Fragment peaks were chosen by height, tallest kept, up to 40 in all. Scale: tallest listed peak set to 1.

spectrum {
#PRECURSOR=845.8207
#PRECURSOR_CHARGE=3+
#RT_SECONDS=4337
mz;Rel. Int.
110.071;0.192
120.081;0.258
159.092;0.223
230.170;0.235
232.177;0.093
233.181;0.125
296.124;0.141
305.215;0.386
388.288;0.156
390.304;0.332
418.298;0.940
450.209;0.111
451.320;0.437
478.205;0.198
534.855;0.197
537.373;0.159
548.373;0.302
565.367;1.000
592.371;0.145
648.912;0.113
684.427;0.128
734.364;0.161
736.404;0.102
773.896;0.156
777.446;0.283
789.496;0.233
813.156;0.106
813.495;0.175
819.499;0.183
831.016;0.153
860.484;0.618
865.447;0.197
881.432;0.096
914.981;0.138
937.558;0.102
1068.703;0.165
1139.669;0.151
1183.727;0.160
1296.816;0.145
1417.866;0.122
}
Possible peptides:
- [TMTpro]-LFPDT[Phospho]PLALDANK[TMTpro]K[TMTpro] (confidence 99%)
Modified residues: a TMTpro tag on the N-terminus, phosphorylation on T5, a TMTpro tag on K13 and a TMTpro tag on K14 | Error: +2.8 ppm | Share of listed intensity explained: 66% | Cleavages seen: 9 of 13 | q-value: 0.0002 | Protein match: Interleukin enhancer-binding factor 3 (ILF3, Q12906) | Location: 588-601 | Neutral mass: 2534.440 Da | Stretches of unproven order: P3-D4, P6-L7, A11-K13
Fragment matches: b2 (565.367), b1 (418.298), b5-H3PO4 (860.484), y1 (451.320), intact tag (305.215), a1 (390.304), b4 (777.446), imm F (120.081), y9++ (789.496), y4++ (534.855), precursor-H3PO4+++ 13C (813.495), y4 (1068.703), y5 (1183.727), a2 (537.373), y10-H3PO4++ (831.016), y5++ (592.371), y6 (1296.816), y7++ (684.427), y6++ (648.912), precursor-H3PO4+++ (813.156)

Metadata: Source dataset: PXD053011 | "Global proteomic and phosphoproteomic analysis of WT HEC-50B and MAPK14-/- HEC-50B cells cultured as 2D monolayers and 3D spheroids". Sample origin: Homo sapiens. Sample details: strain: HEC-50B; material: cells; time: 12 days culture; extract: phosphopeptides (Fe-NTA enrichment); mixed conditions: wild type and MAPK14 knockout, 2D monolayer and 3D spheroid; fraction: 4. Proteolytic enzyme: trypsin. Note that the data were acquired on Orbitrap Exploris 480 with HCD fragmentation.